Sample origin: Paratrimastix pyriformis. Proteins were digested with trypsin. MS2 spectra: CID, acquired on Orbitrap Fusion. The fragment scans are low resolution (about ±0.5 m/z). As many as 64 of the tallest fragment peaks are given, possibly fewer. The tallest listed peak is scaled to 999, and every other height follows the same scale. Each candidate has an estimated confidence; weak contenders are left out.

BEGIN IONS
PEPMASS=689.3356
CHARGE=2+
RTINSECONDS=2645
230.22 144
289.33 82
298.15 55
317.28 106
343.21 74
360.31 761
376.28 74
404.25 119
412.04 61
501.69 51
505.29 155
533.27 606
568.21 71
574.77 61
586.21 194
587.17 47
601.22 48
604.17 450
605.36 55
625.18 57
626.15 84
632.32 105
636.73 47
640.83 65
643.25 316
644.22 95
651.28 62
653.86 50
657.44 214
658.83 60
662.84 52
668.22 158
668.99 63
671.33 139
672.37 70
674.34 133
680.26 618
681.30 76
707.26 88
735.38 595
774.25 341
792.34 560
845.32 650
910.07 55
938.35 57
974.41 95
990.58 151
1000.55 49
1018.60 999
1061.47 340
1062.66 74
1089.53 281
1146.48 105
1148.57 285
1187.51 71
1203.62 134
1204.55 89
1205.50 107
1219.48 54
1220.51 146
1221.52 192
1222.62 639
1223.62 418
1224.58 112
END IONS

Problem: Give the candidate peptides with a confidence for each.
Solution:
1. [+229.1629]-SSEAMGPEAGGR 99%

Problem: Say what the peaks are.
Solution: 289.33 = y3 or a1, 317.28 = b1, 343.21 = y4-NH3, 360.31 = y4, 376.28 = a2, 404.25 = b2, 505.29 = a3, 533.27 = b3, 568.21 = y6-H2O, 586.21 = y6 or b4-H2O, 604.17 = b4, 605.36 = b4 isotope, 625.18 = y7-H2O, 643.25 = y7, 644.22 = y7 isotope, 680.26 = p-H2O++, 707.26 = a5, 735.38 = b5, 774.25 = y8, 792.34 = b6, 845.32 = y9, 974.41 = y10, 1000.55 = b8-H2O, 1018.60 = b8, 1061.47 = y11, 1062.66 = y11 isotope, 1089.53 = b9, 1146.48 = b10, 1203.62 = b11, 1204.55 = b11 isotope

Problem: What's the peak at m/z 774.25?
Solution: The signal at m/z 774.25 is annotated y8: the last 8 residues (MGPEAGGR), charge 1+.

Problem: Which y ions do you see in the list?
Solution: y4, y7, y8, y9, y10 and y11.

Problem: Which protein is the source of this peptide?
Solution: Uncharacterized protein (PAPYR_9966, A0ABQ8U9M3), residues 291 to 302; it is shared, with other genes numbering 1.